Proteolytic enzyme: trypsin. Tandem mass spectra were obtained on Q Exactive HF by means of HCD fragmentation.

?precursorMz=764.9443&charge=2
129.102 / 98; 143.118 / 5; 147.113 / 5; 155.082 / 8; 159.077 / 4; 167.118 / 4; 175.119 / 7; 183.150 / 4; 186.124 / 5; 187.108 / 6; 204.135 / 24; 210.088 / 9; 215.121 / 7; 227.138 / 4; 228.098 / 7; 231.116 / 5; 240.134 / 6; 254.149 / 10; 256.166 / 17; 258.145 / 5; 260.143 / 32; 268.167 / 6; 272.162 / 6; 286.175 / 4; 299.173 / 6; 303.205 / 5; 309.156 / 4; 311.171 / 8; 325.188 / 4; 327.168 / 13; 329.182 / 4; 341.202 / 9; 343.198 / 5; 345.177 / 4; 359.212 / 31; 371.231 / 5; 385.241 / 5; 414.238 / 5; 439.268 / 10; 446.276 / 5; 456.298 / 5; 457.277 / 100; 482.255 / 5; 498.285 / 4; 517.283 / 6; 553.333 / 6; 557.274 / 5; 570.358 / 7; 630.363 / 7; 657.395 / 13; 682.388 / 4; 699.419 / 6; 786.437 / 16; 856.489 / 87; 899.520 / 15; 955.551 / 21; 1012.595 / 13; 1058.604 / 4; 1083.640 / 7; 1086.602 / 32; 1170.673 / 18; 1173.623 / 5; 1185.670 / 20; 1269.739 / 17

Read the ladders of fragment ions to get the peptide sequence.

The precursor's neutral mass is 1527.874 Da, given m/z 764.9443 and charge 2+.

y series from the C-terminal end, starting value H2O + H+ (19.018):
y1 147.113: +128.095 = K
y2 204.135: +57.022 = G
y3 303.205: +99.070 = V
y5 457.277: +154.072 = perhaps G + P (order unknown)
y6 570.358: +113.081 = L/I
y7 657.395: +87.037 = S
y8 786.437: +129.042 = E
y9 899.520: +113.083 = L/I
y10 1012.595: +113.075 = L/I
y11 1083.640: +71.045 = A
y12 1170.673: +87.033 = S
y13 1269.739: +99.066 = V
Difference between MH+ and the last y ion: 259.14 = perhaps K + M (order unknown)

With a proton (1.007) as the starting point, the b ladder from the N-terminus reads:
b2 260.143: +259.136 = perhaps K + M (order unknown)
b3 359.212: +99.069 = V
b5 517.283: +158.071 = perhaps A + S, or G + T (order unknown)
b6 630.363: +113.080 = L/I

Reading, N- to C-terminus: <gap 259.136>VSALLESL<gap 154.072>VGK (unresolved stretches are given as masses). Any L could be I.

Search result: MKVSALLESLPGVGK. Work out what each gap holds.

259.136: MK, 259.135 by calculation
154.072: PG, 154.074 by calculation
The peptide's calculated mass is 1527.869 Da.

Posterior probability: 0.99
Assignments:
* 129.102 = y1-18
* 147.113 = y1
* 155.082 = int(PG)
* 186.124 = y2-18
* 187.108 = y2-17
* 204.135 = y2
* 240.134 = int(VSA-18)
* 254.149 = int(PGV)
* 258.145 = int(VSA)
* 260.143 = b2
* 268.167 = int(LPG)
* 272.162 = int(SAL)
* 286.175 = y3-17
* 303.205 = y3
* 311.171 = int(PGVG)
* 341.202 = b3-18
* 343.198 = y4-17
* 359.212 = b3
* 371.231 = int(VSAL)
* 457.277 = y5
* 517.283 = b5
* 553.333 = y6-17
* 570.358 = y6
* 630.363 = b6
* 657.395 = y7
* 699.419 = y14^2
* 786.437 = y8
* 899.520 = y9
* 1012.595 = y10
* 1083.640 = y11
* 1170.673 = y12
* 1269.739 = y13
Further peaks fit a co-eluting peptide: GTSVVMVPLAEAVTR (2+), giving b2 159.077, y1 175.119, b4 345.177, y4 446.276, y8 856.489, y9 955.551, y10 1086.602, y11 1185.670